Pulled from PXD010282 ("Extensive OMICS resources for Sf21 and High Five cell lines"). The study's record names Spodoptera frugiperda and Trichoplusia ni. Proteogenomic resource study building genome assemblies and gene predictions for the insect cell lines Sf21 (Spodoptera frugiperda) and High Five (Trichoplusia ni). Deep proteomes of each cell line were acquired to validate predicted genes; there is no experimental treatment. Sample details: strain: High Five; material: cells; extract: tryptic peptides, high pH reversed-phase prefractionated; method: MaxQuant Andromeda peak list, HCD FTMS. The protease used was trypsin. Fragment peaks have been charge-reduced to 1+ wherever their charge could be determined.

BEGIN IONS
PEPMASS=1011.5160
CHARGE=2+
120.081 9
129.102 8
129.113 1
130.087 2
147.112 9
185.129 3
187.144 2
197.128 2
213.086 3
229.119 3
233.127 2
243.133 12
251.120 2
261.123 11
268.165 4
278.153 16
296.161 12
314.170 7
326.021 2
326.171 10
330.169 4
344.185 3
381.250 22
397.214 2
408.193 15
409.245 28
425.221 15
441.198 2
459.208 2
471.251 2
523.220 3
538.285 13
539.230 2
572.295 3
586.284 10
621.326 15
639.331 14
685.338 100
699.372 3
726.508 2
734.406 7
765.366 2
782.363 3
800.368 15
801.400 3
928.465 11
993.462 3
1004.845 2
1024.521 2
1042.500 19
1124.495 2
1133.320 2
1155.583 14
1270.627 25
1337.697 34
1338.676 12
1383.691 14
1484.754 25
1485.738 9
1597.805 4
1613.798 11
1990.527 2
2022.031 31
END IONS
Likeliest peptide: [-17.0265]-QLALETIDLNKDPYFMK (near certain)
Formula: C93H144N20O28S | Calculated mass: 2021.0180 Da | Mass error: -0.3 ppm | Bond coverage: 13 of 16 | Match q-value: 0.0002 | Observed mass: 2021.017 Da
Ion assignments: [(120.081, "imm F"), (129.102, "y1-H2O"), (130.087, "y1-NH3"), (147.112, "y1"), (185.129, "internal LA"), (197.128, "a2"), (213.086, "internal DP"), (229.119, "internal ID"), (243.133, "internal LE"), (261.123, "y2-NH3"), (268.165, "a3"), (278.153, "y2"), (296.161, "b3"), (314.170, "internal ALE"), (381.250, "a4"), (408.193, "y3-NH3"), (409.245, "b4"), (425.221, "y3"), (459.208, "internal ETID"), (523.220, "internal DPYF"), (538.285, "b5"), (539.230, "internal PYFM"), (621.326, "b6-H2O"), (639.331, "b6"), (685.338, "y5"), (734.406, "b7-H2O"), (782.363, "y6-H2O"), (800.368, "y6"), (928.465, "y7"), (1042.500, "y8"), (1155.583, "y9"), (1270.627, "y10"), (1337.697, "b12"), (1383.691, "y11"), (1484.754, "y12"), (1597.805, "b14"), (1613.798, "y13"), (2022.031, "precursor")]